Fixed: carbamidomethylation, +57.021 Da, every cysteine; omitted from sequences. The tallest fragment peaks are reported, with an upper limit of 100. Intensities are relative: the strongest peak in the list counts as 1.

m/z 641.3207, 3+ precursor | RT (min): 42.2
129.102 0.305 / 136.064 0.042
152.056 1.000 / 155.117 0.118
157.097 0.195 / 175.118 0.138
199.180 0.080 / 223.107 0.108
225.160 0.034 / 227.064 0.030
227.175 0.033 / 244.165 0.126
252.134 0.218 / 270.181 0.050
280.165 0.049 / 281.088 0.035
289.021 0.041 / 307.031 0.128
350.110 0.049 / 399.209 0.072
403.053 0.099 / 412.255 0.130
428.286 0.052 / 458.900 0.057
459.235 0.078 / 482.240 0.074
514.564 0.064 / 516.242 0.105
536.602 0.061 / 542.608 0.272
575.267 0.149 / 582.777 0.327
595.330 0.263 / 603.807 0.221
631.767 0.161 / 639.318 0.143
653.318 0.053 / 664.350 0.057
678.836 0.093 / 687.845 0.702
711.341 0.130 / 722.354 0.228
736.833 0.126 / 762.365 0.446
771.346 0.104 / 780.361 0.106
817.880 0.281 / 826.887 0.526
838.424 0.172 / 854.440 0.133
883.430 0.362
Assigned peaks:
175.12	y1
838.42	y7
603.81	y10^2
762.37	y13^2
826.89	y14^2
883.43	y15^2
157.10	b1
270.18	b2
817.88	b14^2
854.44	b7-H2O
129.10	a1
What it could be:
1) (carb)-LLETTDRPDGHQNNLR (35%)

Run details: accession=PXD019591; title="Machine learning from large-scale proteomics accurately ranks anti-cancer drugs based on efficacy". Derived from Homo sapiens. The sample: material: cancer cell line. Protein cleavage by trypsin. The mass spectrometer used for acquisition was Q Exactive Plus.